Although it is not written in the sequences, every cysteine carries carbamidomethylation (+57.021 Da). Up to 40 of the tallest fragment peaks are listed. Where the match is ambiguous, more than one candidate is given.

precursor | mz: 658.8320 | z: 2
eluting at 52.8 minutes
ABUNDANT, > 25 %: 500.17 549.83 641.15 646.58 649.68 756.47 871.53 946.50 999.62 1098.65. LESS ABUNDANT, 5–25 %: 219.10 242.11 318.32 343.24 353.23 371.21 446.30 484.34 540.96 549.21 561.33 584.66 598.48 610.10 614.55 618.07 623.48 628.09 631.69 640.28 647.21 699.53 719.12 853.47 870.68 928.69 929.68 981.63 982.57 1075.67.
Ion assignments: 242.11 (y2+ +SK[Label:13C(6)15N(2)]) | 371.21 (y3+ +E) | 484.34 (y4+ +I) | 598.48 (y5+ +N) | 699.53 (y6+ +T) | 756.47 (y7+ +G) | 871.53 (y8+ +D) | 999.62 (y9+ +Q) | 1098.65 (y10+ +V) | 549.83 (y10++) | 623.48 (y11++ +F) | 219.10 (b2+ +AF) | 318.32 (b3+ +V) | 446.30 (b4+ +Q) | 561.33 (b5+ +D) | 946.50 (b9+) | 1075.67 (b10+ +E) | 353.23 (y3-H2O+) | 853.47 (y8-H2O+) | 981.63 (y9-H2O+) | 982.57 (y9-NH3+) | 928.69 (b9-H2O+) | 649.68 (p-H2O++)
Top candidate: AFVQDGTNIESK[Label:13C(6)15N(2)], 0.99
PTMs: a heavy SILAC label on K12; Formula: C50[13C]6H89N13[15N]2O21; Calculated mass: 1315.6499 Da; Error: -0.4 ppm; Share of listed intensity explained: 68%; Bonds covered: 10 of 11; Source protein: Uncharacterized protein (NWMN_2352, A0A0H3KAE9); Location: 144-155; Residues the ladder does not order: S11-K12

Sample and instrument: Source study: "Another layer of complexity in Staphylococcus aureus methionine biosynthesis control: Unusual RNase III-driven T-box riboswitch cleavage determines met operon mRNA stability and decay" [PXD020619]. Organism: Staphylococcus aureus subsp. aureus str. Newman. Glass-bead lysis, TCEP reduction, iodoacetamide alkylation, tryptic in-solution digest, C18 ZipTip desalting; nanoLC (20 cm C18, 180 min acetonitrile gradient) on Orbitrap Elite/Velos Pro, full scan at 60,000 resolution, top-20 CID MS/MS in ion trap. The enzyme used for digestion was trypsin. The fragmentation method was CID. Fragment tolerance: 0.5 m/z.